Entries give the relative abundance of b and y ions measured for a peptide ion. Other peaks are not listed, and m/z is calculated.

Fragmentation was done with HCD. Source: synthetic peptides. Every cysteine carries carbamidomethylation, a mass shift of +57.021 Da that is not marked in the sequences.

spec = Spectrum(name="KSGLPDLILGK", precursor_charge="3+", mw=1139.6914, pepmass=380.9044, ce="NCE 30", Mz=np.array([147.113, 204.134, 215.655, 216.134, 317.218, 378.237, 386.240, 430.302, 543.386, 598.320, 658.413, 711.404]), ab=np.array([37, 93, 3, 6, 100, 6, 64, 37, 15, 78, 15, 36]), ann=["y1", "y2", "y4^2", "b2", "y3", "y7^2", "b4", "y4", "y5", "b6", "y6", "b7"])

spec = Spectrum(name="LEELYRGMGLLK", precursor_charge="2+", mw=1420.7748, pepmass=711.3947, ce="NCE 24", Mz=np.array([147.113, 243.134, 260.197, 372.177, 430.302, 485.261, 525.810, 581.800, 590.331, 618.364, 638.342, 654.853, 774.465, 804.425, 861.446, 937.529, 992.487, 1049.508, 1050.613, 1162.593, 1179.655, 1275.677]), ab=np.array([73, 27, 45, 25, 17, 5, 22, 20, 94, 7, 12, 24, 6, 12, 4, 20, 15, 20, 7, 94, 25, 100]), ann=["y1", "b2", "y2", "b3", "y4", "b4", "y9^2", "b10^2", "y10^2", "y6", "b11^2", "y11^2", "y7", "b6", "b7", "y8", "b8", "b9", "y9", "b10", "y10", "b11"])

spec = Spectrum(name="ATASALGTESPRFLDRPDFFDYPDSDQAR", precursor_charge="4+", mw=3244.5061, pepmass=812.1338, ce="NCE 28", Mz=np.array([173.092, 175.119, 244.129, 246.156, 331.161, 374.215, 394.680, 402.198, 476.212, 489.242, 515.282, 572.304, 576.274, 691.301, 786.370, 788.353, 815.380, 858.395, 864.884, 892.077, 911.084, 948.779, 951.417, 972.458, 1001.469, 1025.148, 1052.474, 1058.830, 1148.056, 1229.587, 1360.580, 1572.660]), ab=np.array([36, 7, 2, 1, 7, 21, 17, 6, 1, 1, 3, 1, 26, 5, 4, 19, 10, 6, 16, 10, 100, 68, 31, 46, 71, 81, 2, 3, 12, 2, 9, 2]), ann=["b2", "y1", "b3", "y2", "b4", "y3", "y7^2", "b5", "y8^2", "y4", "b6", "b7", "y5", "y6", "y19^3", "y7", "y20^3", "y21^3", "y14^2", "y22^3", "y23^3", "y24^3", "y8", "y25^3", "y26^3", "y27^3", "y17^2", "y28^3", "b21^2", "b22^2", "y11", "y13"])

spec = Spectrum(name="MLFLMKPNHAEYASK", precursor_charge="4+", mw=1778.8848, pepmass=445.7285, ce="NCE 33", Mz=np.array([147.113, 234.145, 245.132, 305.182, 339.498, 392.200, 403.196, 460.217, 463.571, 468.245, 505.284, 508.743, 512.594, 572.791, 597.288, 638.311, 656.831, 668.325, 694.853, 738.362, 768.387, 805.384, 919.427, 1016.480, 1144.575, 1275.615]), ab=np.array([39, 49, 37, 28, 3, 18, 19, 12, 10, 37, 5, 100, 19, 66, 34, 48, 3, 37, 54, 2, 22, 21, 9, 94, 7, 4]), ann=["y1", "y2", "b2", "y3", "y9^3", "b3", "y7^2", "y8^2", "y12^3", "y4", "b4", "y9^2", "y13^3", "y10^2", "y5", "y11^2", "b11^2", "y6", "y12^2", "b12^2", "y13^2", "y7", "y8", "y9", "y10", "y11"])

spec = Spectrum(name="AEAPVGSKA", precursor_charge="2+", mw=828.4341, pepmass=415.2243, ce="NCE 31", Mz=np.array([201.087, 218.150, 272.124, 279.666, 315.184, 362.203, 461.272, 558.325, 629.362]), ab=np.array([100, 12, 8, 62, 9, 37, 24, 52, 44]), ann=["b2", "y2", "b3", "y6^2", "y7^2", "y4", "y5", "y6", "y7"])

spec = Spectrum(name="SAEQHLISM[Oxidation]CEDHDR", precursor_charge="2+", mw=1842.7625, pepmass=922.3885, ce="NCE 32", Mz=np.array([159.076, 175.119, 288.119, 290.146, 416.178, 427.205, 542.232, 553.237, 666.321, 714.803, 779.405, 831.305, 843.354, 866.437, 978.340, 1065.372, 1178.457, 1291.541, 1417.572, 1428.599]), ab=np.array([10, 37, 10, 14, 9, 61, 18, 83, 100, 27, 39, 11, 8, 12, 11, 57, 44, 33, 12, 11]), ann=["b2", "y1", "b3", "y2", "b4", "y3", "y4", "b5", "b6", "y11^2", "b7", "y6", "y13^2", "b8", "y7", "y8", "y9", "y10", "b12", "y11"])

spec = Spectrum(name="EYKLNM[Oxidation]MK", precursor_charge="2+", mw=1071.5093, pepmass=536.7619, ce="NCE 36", Mz=np.array([147.113, 278.153, 293.113, 390.709, 425.189, 472.241, 534.292, 539.232, 648.335, 652.316, 780.411]), ab=np.array([54, 42, 2, 35, 28, 17, 6, 64, 2, 100, 43]), ann=["y1", "y2", "b2", "y6^2", "y3", "y7^2", "b4", "y4", "b5", "y5", "y6"])

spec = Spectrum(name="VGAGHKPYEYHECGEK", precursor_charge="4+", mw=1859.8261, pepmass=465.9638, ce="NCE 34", Mz=np.array([147.113, 157.097, 167.092, 228.134, 247.107, 276.155, 333.177, 380.158, 405.716, 422.215, 437.849, 461.690, 493.208, 526.233, 545.240, 568.919, 587.927, 607.743, 622.250, 656.269, 720.317, 759.309, 788.846, 810.426, 817.357, 922.372, 1051.415, 1214.478, 1311.531]), ab=np.array([33, 18, 16, 2, 1, 4, 12, 39, 2, 3, 6, 28, 30, 17, 23, 23, 100, 16, 45, 77, 29, 37, 6, 2, 13, 24, 18, 12, 14]), ann=["y1", "b2", "y3^2", "b3", "y4^2", "y2", "y3", "y6^2", "b8^2", "b5", "y10^3", "y7^2", "y4", "y12^3", "y13^3", "y14^3", "y15^3", "y9^2", "y5", "y10^2", "y11^2", "y6", "y12^2", "b8", "y13^2", "y7", "y8", "y9", "y10"])